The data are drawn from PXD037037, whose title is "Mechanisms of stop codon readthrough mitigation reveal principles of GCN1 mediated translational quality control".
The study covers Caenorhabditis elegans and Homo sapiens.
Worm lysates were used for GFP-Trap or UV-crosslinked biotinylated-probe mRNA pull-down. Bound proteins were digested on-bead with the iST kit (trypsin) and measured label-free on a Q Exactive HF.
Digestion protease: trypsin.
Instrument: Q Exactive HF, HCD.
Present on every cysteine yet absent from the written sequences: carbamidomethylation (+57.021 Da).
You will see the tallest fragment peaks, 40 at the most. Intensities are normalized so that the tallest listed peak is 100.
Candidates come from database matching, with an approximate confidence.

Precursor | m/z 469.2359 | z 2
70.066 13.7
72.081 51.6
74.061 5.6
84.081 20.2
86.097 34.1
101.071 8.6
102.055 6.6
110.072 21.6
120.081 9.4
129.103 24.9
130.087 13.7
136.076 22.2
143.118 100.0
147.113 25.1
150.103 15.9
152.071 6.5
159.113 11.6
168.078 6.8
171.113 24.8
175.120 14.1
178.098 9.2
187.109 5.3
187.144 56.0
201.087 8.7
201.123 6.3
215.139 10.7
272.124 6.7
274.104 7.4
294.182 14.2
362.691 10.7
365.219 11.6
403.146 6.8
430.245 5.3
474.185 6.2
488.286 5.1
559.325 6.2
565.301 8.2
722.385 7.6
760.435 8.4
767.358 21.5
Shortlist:
1. AVSDAEAFK: 99%
Chemical formula: C41H64N10O15
Error: +2.1 ppm
Explained intensity: 57%
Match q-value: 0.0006
Protein: Ribosome biogenesis protein NSA2 homolog (CELE_W09C5.1, G5EFH0)
Position in protein: 125-133
Species: Caenorhabditis elegans
Assigned peaks: imm(V) (72.081), imm(K-NH3) (84.081), imm(E) (102.055), imm(F) (120.081), y1-H2O+ (129.103), y1-NH3+ (130.087), a2+ (143.118), y1+ (147.113), int. VS-CO (159.113), b2+ (171.113), int. VS (187.109), int. AE (201.087), int. AEA (272.124), int. SDA (274.104), y2+ (294.182), y3+ (365.219), int. SDAE (403.146), y5+ (565.301), y7+ (767.358)